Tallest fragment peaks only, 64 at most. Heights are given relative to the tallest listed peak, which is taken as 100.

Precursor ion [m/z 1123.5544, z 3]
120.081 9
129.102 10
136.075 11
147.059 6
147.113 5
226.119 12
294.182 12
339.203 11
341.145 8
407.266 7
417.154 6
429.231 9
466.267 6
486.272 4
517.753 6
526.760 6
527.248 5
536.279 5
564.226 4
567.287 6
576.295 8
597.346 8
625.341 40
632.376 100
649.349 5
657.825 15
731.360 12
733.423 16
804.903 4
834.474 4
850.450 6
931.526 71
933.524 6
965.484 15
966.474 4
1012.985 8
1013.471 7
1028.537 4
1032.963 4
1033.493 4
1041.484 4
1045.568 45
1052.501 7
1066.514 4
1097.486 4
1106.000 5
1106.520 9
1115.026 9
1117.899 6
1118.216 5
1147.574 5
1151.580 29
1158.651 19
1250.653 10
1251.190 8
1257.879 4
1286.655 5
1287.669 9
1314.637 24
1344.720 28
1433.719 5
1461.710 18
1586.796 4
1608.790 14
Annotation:
147.11	y1
294.18	y2
407.27	y3
632.38	y5
733.42	y6
834.47	y7
931.53	y8
466.27	y8(2+)
1045.57	y9
1158.65	y10
1344.72	y12
625.34	b6
850.45	b8
965.48	b9
1052.50	b10
526.76	b10(2+)
1151.58	b11
576.30	b11(2+)
1314.64	b12
657.83	b12(2+)
1461.71	b13
731.36	b13(2+)
1608.79	b14
804.90	b14(2+)
1041.48	b18(2+)
1106.00	b19(2+)
129.10	y1-H2O
1028.54	y9-NH3
517.75	b10-H2O(2+)
567.29	b11-H2O(2+)
1032.96	b18-NH3(2+)
1097.49	b19-NH3(2+)
597.35	a6
1286.66	a12
1433.72	a13
226.12	int. PQ
339.20	int. PQI
341.15	int. PQD
417.15	int. C[Propionamide]NQ
486.27	int. PQIF
527.25	int. PQDSV
564.23	int. FC[Propionamide]NQ
120.08	imm. F
136.08	imm. Y
Shortlist:
  TNGRPVPQDSVYFFC[Propionamide]NQGEINPTTPQIFK 0.75
  another sequence or form 0.25

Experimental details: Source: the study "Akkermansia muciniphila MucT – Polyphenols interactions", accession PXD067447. The sample analysed here came from Akkermansia muciniphila ATCC BAA-835. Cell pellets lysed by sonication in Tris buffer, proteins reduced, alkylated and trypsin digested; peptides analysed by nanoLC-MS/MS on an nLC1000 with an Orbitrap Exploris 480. Recorded for this sample: strain: MucT (ATCC BAA-835); material: cells; medium: basal medium; treatment: vehicle control; time: 12 h. Protease for the digest: trypsin. Acquired on Orbitrap Exploris 480 with HCD.